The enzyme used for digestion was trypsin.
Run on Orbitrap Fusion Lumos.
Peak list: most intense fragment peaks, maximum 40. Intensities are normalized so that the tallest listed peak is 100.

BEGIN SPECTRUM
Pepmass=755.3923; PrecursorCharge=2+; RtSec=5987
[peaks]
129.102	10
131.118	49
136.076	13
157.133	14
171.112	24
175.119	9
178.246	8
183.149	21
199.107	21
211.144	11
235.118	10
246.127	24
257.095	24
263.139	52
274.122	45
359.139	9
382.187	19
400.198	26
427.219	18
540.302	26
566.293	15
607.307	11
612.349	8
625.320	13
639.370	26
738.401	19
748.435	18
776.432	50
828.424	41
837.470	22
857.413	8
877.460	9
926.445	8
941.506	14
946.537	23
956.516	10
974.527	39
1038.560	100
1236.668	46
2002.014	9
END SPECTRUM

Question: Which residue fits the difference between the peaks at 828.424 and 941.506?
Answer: The gap equals 113.082 and corresponds to leucine or isoleucine (L/I), which has a residue mass of 113.084.

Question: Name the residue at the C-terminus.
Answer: The residue is phenylalanine (F).

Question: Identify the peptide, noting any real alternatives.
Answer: LC(cam)PTPLSEIVHPF
Confidence in the match: very high

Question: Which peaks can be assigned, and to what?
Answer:
246.13	a2
263.14	y2
274.12	b2
359.14	C(cam)PT internal
382.19	y3-H2O
400.20	y3
427.22	PLSE internal
540.30	PLSEI internal
612.35	y5
625.32	PTPLSE internal
639.37	PLSEIV internal
828.42	y7
941.51	y8
1038.56	y9
1236.67	y11

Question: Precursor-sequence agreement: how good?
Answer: Using the theoretical m/z of 755.3921, one obtains an error of +0.2 ppm.

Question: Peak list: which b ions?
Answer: b2.

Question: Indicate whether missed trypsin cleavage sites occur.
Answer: It has none.

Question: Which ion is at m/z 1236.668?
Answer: m/z 1236.668, ion y11, the last 11 residues (PTPLSEIVHPF), charge 1+.